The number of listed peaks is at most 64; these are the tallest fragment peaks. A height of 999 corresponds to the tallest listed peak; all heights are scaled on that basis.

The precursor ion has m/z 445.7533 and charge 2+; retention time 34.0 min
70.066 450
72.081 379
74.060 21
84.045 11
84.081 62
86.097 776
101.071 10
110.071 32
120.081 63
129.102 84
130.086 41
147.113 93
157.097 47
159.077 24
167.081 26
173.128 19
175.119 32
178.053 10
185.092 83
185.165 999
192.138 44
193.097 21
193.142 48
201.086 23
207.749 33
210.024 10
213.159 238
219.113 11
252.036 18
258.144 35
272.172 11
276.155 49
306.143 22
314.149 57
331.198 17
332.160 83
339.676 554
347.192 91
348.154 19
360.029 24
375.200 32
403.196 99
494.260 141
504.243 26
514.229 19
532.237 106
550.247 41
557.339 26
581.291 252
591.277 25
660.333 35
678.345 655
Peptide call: LVPSFAEK
Posterior probability: 99%
Alternative assignments: none close
Mods: none
Molecular formula: C42H67N9O12
Matched intensity: 91%
Bonds covered: 6 of 7
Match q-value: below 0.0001
Organism: Amycolatopsis mediterranei
Observed mass: 889.492 Da
Stretches of unproven order: L1-V2
Fragment matches: 70.066 imm. P, 72.081 imm. V, 84.045 imm. E-H2O, 84.081 imm. K-NH3, 86.097 imm. L/I, 120.081 imm. F, 129.102 y1-H2O, 130.086 y1-NH3, 147.113 y1, 157.097 int(PS-CO), 167.081 int(PS-H2O), 185.092 int(PS), 185.165 a2, 201.086 int(AE), 213.159 b2, 219.113 int(FA), 258.144 y2-H2O, 276.155 y2, 306.143 int(SFA), 314.149 int(PSF-H2O), 332.160 int(PSF), 339.676 y6 2+, 347.192 y3, 348.154 int(FAE), 403.196 int(PSFA), 494.260 y4, 532.237 int(PSFAE), 581.291 y5, 660.333 y6-H2O, 678.345 y6

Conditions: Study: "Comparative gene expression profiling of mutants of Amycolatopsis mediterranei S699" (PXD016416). The sample was obtained from Amycolatopsis mediterranei S699. Experimental condition: material: cells. Proteolytic enzyme: trypsin. Acquisition instrument: Q Exactive.